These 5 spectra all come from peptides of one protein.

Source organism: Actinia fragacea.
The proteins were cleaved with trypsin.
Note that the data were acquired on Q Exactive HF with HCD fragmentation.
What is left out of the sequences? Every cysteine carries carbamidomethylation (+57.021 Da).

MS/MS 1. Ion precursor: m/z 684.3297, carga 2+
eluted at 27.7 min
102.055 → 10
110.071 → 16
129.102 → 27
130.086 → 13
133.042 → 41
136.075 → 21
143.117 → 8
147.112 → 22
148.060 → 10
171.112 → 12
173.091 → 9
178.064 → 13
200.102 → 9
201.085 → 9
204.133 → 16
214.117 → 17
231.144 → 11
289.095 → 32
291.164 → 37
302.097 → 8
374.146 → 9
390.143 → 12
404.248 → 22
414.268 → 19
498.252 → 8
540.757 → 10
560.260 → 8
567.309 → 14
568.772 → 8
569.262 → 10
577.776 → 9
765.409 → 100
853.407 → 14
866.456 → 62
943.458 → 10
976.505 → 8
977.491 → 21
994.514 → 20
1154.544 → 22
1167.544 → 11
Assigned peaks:
- 147.112: y1 +K
- 204.133: y2 +G
- 291.164: y3 +S
- 404.248: y4 +L
- 567.309: y5 +Y
- 765.409: y7 +PT
- 866.456: y8 +T
- 994.514: y9 +Q
- 1154.544: y10 +C
- 577.776: y10++
- 214.117: b3 +GGV
- 374.146: b4 +C
- 129.102: y1-H2O
- 130.086: y1-NH3
- 976.505: y9-H2O
- 977.491: y9-NH3
- 568.772: y10-H2O++
- 569.262: y10-NH3++
- 289.095: CQ internal
- 390.143: CQT internal
- 133.042: immonium C(cam)
- 136.075: immonium Y
Best candidate: GGVCQTPTYLSGK
Match confidence: 99%

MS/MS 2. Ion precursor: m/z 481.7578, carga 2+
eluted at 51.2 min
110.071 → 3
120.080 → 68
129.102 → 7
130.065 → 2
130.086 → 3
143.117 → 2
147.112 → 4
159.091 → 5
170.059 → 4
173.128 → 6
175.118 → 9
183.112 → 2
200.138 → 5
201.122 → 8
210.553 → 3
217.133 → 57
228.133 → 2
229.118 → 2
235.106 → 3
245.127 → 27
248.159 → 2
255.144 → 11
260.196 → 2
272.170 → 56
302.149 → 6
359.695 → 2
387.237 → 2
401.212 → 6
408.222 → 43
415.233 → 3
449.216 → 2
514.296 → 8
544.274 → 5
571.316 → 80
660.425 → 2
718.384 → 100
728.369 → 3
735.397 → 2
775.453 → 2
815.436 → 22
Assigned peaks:
- 175.118: y1 +R
- 272.170: y2 +P
- 401.212: y3 +E
- 514.296: y4 +L
- 571.316: y5 +G
- 718.384: y6 +F
- 359.695: y6++
- 815.436: y7 +P
- 408.222: y7++
- 245.127: b2 +FP
- 449.216: b4 +FG
- 255.144: y2-NH3
- 217.133: a2
- 302.149: PFG internal
- 415.233: PFGL internal
- 544.274: PFGLE internal
- 120.080: immonium F
Best candidate: FPFGLEPR
Match confidence: 99%

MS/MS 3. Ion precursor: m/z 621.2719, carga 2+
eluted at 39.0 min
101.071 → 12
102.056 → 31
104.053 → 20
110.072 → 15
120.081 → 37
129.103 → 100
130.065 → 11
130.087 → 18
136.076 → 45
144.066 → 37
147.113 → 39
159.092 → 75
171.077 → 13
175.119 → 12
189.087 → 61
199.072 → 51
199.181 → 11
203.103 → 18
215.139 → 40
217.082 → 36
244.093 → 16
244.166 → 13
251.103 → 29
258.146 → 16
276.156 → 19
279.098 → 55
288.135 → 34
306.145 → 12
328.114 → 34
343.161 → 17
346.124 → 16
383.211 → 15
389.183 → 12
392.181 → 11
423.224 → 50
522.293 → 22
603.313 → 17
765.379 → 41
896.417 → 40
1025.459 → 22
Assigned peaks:
- 147.113: y1 +K
- 276.156: y2 +E
- 423.224: y3 +F
- 522.293: y4 +V
- 765.379: y6 +NE
- 896.417: y7 +M
- 1025.459: y8 +E
- 217.082: b2 +DT
- 346.124: b3 +E
- 129.103: y1-H2O
- 130.087: y1-NH3
- 258.146: y2-H2O
- 199.072: b2-H2O
- 328.114: b3-H2O
- 189.087: a2
- 244.093: NE internal
- 343.161: NEV internal
- 102.056: immonium E
- 104.053: immonium M
- 120.081: immonium F
Best candidate: DTEMNEVFEK
Match confidence: 99%

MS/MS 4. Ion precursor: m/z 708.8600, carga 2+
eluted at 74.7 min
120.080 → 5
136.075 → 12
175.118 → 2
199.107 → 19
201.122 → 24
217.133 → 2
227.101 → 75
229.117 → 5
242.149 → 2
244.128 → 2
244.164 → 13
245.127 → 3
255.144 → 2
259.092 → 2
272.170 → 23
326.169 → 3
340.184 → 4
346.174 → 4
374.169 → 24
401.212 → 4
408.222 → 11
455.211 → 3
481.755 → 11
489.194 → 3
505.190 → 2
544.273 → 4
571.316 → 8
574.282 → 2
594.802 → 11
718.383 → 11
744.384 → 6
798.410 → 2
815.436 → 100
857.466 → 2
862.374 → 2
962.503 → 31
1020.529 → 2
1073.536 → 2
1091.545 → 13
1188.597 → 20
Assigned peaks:
- 175.118: y1 +R
- 272.170: y2 +P
- 401.212: y3 +E
- 571.316: y5 +GL
- 718.383: y6 +F
- 815.436: y7 +P
- 408.222: y7++
- 962.503: y8 +F
- 481.755: y8++
- 1091.545: y9 +E
- 1188.597: y10 +P
- 594.802: y10++
- 229.117: b2 +DL
- 326.169: b3 +P
- 455.211: b4 +E
- 255.144: y2-NH3
- 798.410: y7-NH3
- 1073.536: y9-H2O
- 201.122: a2
- 199.107: PE-CO internal
- 217.133: FP-CO internal
- 227.101: PE internal
- 245.127: FP internal
- 340.184: LPE internal
- 374.169: PEF internal
- 544.273: PFGLE internal
- 120.080: immonium F
Best candidate: DLPEFPFGLEPR
Match confidence: 99%

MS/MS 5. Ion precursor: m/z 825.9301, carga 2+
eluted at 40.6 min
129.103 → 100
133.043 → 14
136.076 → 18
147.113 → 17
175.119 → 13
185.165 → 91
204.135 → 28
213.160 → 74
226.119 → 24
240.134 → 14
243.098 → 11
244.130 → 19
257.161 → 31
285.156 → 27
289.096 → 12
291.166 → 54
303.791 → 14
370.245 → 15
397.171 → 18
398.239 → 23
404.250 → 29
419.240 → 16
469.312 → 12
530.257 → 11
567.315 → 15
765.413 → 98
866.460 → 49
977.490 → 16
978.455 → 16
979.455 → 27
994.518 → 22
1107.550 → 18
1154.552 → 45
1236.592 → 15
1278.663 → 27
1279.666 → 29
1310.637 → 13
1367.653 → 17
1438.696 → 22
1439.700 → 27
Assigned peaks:
- 147.113: y1 +K
- 204.135: y2 +G
- 291.166: y3 +S
- 404.250: y4 +L
- 567.315: y5 +Y
- 765.413: y7 +PT
- 866.460: y8 +T
- 994.518: y9 +Q
- 1154.552: y10 +C
- 1310.637: y12 +GV
- 1367.653: y13 +G
- 1438.696: y14 +A
- 213.160: b2 +LV
- 398.239: b5 +AGG
- 129.103: y1-H2O
- 977.490: y9-NH3
- 1236.592: y11-NH3
- 185.165: a2
- 370.245: a5
- 285.156: VAGG internal
- 289.096: CQ internal
- 133.043: immonium C(cam)
- 136.076: immonium Y
- 1439.700: y14 isotope
Best candidate: LVAGGVCQTPTYLSGK
Match confidence: 99%

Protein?
Betaine--homocysteine S-methyltransferase 1-like (LOC116294619, A0A6P8HSE7, Actinia tenebrosa).

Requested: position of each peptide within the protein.
LVAGGVCQTPTYLSGK (111-126), GGVCQTPTYLSGK (114-126), DLPEFPFGLEPR (257-268), FPFGLEPR (261-268), DTEMNEVFEK (385-394).

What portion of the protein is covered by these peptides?
Of 404 residues, they cover 38 (9%).